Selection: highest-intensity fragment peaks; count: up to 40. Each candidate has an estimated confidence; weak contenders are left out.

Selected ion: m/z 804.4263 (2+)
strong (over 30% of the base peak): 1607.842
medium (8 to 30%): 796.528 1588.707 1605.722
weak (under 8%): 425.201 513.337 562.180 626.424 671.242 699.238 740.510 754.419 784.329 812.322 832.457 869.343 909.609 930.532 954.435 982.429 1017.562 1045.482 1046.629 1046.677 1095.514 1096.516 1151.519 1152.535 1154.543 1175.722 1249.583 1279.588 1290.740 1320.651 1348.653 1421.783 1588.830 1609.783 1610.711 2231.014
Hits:
  GEMDEHLGILGPVIK (near certain)
Modified residues: none; Formula: C71H118N18O22S; Theoretical neutral mass: 1606.8389 Da; Precursor error: -0.5 ppm; Matched intensity: 70%; Order not fixed by the main ion series: G1-E2, I14-K15
Matched peaks: y5 513.337 | y6 626.424 | y8 796.528 | y9 909.609 | y10 1046.677 | y11 1175.722 | y12 1290.740 | y13 1421.783 | b5 562.180 | b6 699.238 | b7 812.322 | b8 869.343 | b9 982.429 | b10 1095.514 | b11 1152.535 | b12 1249.583 | b13 1348.653 | a6 671.242 | a7 784.329 | a9 954.435 | precursor 1607.842 | b10 isotope 1096.516

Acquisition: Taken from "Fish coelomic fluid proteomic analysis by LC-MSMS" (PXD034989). Protease for the digest: trypsin. Spectra were acquired on timsTOF Pro.